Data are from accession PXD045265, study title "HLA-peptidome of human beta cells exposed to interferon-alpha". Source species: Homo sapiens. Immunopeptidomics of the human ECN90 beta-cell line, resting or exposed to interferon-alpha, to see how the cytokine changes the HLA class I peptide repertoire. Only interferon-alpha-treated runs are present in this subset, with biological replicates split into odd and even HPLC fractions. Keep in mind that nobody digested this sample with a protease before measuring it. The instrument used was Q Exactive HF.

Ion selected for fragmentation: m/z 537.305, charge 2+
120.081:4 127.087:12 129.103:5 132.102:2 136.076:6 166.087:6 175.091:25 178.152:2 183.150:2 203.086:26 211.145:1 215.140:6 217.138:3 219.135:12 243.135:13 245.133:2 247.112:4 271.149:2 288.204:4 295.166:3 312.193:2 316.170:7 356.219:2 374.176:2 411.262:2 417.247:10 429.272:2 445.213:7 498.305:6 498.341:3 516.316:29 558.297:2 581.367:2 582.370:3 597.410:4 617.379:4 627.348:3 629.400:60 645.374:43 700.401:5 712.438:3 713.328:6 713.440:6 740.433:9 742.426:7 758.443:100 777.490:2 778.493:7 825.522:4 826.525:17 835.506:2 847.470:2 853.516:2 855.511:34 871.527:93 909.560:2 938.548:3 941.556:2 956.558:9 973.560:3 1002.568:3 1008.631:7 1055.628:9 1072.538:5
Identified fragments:
y1 +L: 132.102
y2 +R: 288.204
y3 +E: 417.247
y4 +V: 516.316
y5 +L: 629.400
y6 +E: 758.443
y7 +I: 871.527
y8 +M: 1002.568
b2 +AM: 203.086
b3 +I: 316.170
b4 +E: 445.213
b5 +L: 558.297
y4-H2O: 498.305
y6-H2O: 740.433
y7-H2O: 853.516
a2: 175.091
int IE-CO: 215.140
int MI-CO: 217.138
int IE: 243.135
int MI: 245.133
int IEL: 356.219
int MIE: 374.176
Suggested sequence: AMIELVERL (confidence 99%)
Mods: none; Explained intensity: 61%; From protein: Tripartite motif-containing protein 44 (TRIM44, Q96DX7); Order not shown by the fragments: none
Probable co-eluting peptide: VM[Oxidation]LDVPIRL (2+, m/z 536.32): b2 247.112, y4 498.341, y5 597.410, y6 712.438, y7 825.522